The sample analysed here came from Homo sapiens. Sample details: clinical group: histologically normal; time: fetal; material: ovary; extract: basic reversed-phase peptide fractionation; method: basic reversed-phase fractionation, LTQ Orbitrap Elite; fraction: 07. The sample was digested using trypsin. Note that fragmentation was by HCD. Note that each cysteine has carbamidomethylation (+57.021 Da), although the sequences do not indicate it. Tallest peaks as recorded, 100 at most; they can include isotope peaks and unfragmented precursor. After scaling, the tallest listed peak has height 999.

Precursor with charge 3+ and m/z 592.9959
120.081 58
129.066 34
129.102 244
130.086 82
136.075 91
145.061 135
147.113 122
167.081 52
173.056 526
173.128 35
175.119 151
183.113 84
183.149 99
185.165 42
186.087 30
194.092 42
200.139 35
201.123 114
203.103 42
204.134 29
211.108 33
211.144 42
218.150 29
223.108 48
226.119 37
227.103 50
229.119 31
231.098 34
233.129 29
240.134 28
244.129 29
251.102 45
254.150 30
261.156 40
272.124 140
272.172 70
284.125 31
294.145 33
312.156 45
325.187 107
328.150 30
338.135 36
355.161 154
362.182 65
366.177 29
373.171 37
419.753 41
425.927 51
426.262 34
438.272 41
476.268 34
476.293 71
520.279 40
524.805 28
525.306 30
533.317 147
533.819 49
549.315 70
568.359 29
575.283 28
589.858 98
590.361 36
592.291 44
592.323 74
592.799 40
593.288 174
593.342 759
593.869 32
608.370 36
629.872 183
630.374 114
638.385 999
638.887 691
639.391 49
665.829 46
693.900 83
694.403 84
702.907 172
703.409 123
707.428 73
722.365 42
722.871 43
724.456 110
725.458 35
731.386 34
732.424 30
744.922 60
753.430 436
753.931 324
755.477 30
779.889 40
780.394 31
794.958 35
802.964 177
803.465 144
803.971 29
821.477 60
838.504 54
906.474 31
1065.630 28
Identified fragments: 175.119 (y1 +R); 272.172 (y2 +P); 724.456 (y6); 838.504 (y7 +N); 419.753 (y7 2+); 476.293 (y8 2+ +L); 1065.630 (y9 +N); 533.317 (y9 2+); 589.858 (y10 2+ +L); 638.385 (y11 2+ +P); 702.907 (y12 2+ +E); 753.430 (y13 2+ +T); 802.964 (y14 2+ +V); 173.056 (b1 +(carb)-E); 272.124 (b2 +V); 373.171 (b3 +T); 707.428 (y6-NH3); 821.477 (y7-NH3); 524.805 (y9-NH3 2+); 629.872 (y11-NH3 2+); 693.900 (y12-H2O 2+); 744.922 (y13-NH3 2+); 355.161 (b3-H2O); 145.061 (a1); 244.129 (a2); 173.128 (internal-VT-CO); 183.113 (internal-VT-H2O); 183.149 (internal-PL-CO); 200.139 (internal-AK); 201.123 (internal-VT); 203.103 (internal-TE-CO); 211.144 (internal-PL); 227.103 (internal-EP); 231.098 (internal-TE); 325.187 (internal-PLN); 328.150 (internal-TEP); 438.272 (internal-PLNL); 525.306 (y9-NH3 2+ iso1); 533.819 (y9 2+ iso1); 590.361 (y10 2+ iso1); 630.374 (y11-NH3 2+ iso1); 638.887 (y11 2+ iso1); 639.391 (y11 2+ iso2); 694.403 (y12-H2O 2+ iso1); 703.409 (y12 2+ iso1); 725.458 (y6 iso1); 753.931 (y13 2+ iso1); 803.465 (y14 2+ iso1); 803.971 (y14 2+ iso2)
Sequence: (carb)-EVTEPLNLNPAKRPR (99%)
Chemical formula: C76H129N25O24 | Calculated mass: 1775.9642 Da | Bonds covered: 11 of 14 | Protein: N-acylneuraminate cytidylyltransferase (CMAS, Q8NFW8)